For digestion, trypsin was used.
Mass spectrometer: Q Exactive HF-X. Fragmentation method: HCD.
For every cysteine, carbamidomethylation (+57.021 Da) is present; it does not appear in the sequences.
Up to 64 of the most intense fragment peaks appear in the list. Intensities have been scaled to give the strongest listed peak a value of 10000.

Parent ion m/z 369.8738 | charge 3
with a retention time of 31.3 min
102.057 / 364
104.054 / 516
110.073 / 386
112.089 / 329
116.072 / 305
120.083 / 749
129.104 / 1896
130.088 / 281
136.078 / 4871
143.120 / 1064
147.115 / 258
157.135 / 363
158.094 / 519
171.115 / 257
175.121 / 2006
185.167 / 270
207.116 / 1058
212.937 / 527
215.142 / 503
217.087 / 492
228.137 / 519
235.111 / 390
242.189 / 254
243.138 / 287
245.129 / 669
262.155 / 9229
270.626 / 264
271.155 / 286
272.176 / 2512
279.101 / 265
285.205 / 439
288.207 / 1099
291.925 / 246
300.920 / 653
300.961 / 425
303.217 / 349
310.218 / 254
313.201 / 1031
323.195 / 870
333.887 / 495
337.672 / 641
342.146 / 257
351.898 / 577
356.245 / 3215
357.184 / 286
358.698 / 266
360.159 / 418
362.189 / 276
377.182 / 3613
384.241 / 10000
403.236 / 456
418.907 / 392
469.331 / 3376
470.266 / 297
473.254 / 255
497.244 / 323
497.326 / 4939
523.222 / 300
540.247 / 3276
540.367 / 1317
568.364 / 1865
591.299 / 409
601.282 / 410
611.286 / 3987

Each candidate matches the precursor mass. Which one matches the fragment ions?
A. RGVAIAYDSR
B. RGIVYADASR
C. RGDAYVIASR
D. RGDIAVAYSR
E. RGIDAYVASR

A

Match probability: 99%
Matched peaks:
| m/z | ion |
|---|---|
| 112.089 | immonium R-NH3 |
| 136.078 | immonium Y |
| 143.120 | internal VA-CO |
| 158.094 | y1-NH3 |
| 171.115 | internal VA |
| 175.121 | y1 |
| 207.116 | internal AY-CO |
| 228.137 | internal GVA |
| 235.111 | internal AY |
| 245.129 | y2-NH3 |
| 262.155 | y2 |
| 270.626 | y4²⁺ |
| 279.101 | internal YD |
| 285.205 | a3 |
| 313.201 | b3 |
| 356.245 | a4 |
| 360.159 | y3-NH3 |
| 377.182 | y3 |
| 384.241 | b4 |
| 469.331 | a5 |
| 497.326 | b5 |
| 523.222 | y4-NH3 |
| 540.247 | y4 |
| 540.367 | a6 |
| 568.364 | b6 |
| 611.286 | y5 |